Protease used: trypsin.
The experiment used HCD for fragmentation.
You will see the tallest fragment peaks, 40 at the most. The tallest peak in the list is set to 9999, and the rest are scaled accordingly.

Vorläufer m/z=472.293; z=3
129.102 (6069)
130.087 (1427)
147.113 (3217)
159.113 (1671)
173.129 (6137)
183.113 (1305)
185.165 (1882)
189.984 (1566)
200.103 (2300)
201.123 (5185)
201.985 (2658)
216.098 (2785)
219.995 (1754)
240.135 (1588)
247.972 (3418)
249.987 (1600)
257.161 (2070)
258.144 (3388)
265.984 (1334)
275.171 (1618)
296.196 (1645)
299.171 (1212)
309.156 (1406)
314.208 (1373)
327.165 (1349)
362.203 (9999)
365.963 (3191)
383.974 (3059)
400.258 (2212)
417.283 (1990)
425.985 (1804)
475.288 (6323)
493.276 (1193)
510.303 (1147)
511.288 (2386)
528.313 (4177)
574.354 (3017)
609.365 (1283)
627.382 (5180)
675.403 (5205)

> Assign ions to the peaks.
129.102 -> y1-18, 130.087 -> y1-17, 147.113 -> y1, 173.129 -> int. SI-28, 183.113 -> int. SI-18, 200.103 -> int. AQ, 201.123 -> int. SI, 216.098 -> int. SQ, 257.161 -> y2-18, 258.144 -> y2-17, 275.171 -> y2, 296.196 -> int. VLT-18, 299.171 -> int. AQV, 314.208 -> int. VLT, 362.203 -> y3, 400.258 -> b4, 475.288 -> y4, 510.303 -> b5-18, 511.288 -> b5-17, 528.313 -> b5, 574.354 -> y5, 627.382 -> b6, 675.403 -> y6

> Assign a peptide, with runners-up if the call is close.
KSIAQVLTVISQK
Chance of being right: 99%

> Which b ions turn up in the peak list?
b4, b5 and b6.

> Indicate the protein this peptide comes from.
Large ribosomal subunit protein uL29w (RPL35D, Q9LZ41), residues 52 to 64 (other genes whose proteins hold it: 5).